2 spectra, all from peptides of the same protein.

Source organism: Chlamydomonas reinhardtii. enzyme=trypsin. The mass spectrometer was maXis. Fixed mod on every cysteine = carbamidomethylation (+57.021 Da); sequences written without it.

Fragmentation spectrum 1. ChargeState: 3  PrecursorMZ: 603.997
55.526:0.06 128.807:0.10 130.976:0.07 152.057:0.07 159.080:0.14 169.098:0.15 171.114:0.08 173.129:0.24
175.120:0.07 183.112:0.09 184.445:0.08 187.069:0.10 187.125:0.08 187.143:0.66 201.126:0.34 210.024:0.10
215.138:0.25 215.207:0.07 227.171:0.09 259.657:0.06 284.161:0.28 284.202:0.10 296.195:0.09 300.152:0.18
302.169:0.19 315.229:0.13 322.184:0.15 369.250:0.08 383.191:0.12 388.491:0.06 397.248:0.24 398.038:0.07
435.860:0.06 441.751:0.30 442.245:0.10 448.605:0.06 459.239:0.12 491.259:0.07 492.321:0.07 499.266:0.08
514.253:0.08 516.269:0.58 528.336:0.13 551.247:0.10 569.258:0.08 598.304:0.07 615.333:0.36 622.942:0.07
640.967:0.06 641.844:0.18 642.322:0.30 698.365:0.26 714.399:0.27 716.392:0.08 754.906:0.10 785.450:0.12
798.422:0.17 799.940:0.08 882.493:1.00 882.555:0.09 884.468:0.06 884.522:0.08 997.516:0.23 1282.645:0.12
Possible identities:
1) TLSLLGEVDPAVVGHFR: 0.99
Annotation: 169.098: int(PA), 175.120: y(1), 187.069: int(GE), 187.143: a(2), 215.138: b(2), 284.161: b(3)-H2O, 300.152: int(LGE), 302.169: b(3), 322.184: y(2), 383.191: int(VDPA), 397.248: b(4)-H2O, 441.751: y(8)^2, 459.239: y(3), 499.266: y(9)^2, 516.269: y(4), 528.336: b(5), 598.304: y(5)-NH3, 615.333: y(5), 698.365: y(13)^2, 714.399: b(7), 754.906: y(14)^2, 785.450: y(7), 798.422: y(15)^2, 882.493: y(8), 997.516: y(9), 1282.645: y(12)

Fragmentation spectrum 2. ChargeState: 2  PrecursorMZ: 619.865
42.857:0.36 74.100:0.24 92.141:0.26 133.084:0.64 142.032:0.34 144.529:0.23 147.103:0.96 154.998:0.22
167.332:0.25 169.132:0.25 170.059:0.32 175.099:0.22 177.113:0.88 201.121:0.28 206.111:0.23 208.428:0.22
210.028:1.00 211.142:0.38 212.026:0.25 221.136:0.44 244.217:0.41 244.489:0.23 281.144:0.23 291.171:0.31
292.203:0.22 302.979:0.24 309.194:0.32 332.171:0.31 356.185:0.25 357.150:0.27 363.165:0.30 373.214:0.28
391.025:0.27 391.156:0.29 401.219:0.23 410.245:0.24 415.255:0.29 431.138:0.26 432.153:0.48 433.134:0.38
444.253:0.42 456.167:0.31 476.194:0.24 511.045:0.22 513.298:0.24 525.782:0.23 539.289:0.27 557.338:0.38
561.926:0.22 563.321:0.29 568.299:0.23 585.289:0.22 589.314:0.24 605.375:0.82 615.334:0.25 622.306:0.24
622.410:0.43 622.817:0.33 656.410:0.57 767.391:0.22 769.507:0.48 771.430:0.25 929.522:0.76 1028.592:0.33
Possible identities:
1) LPVCIVLAPTR: 0.99
Annotation: 211.142: b(2), 292.203: b(3)-H2O, 356.185: y(3)-NH3, 373.214: y(3), 444.253: y(4), 557.338: y(5), 563.321: y(10)^2, 656.410: y(6), 769.507: y(7), 929.522: y(8), 1028.592: y(9)

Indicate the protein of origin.
RNA helicase (CHLRE_02g118300v5, A8JGT1).

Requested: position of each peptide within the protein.
LPVCIVLAPTR (183-193), TLSLLGEVDPAVVGHFR (501-517).

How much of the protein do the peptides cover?
covered=28; length=737 residues; coverage=4%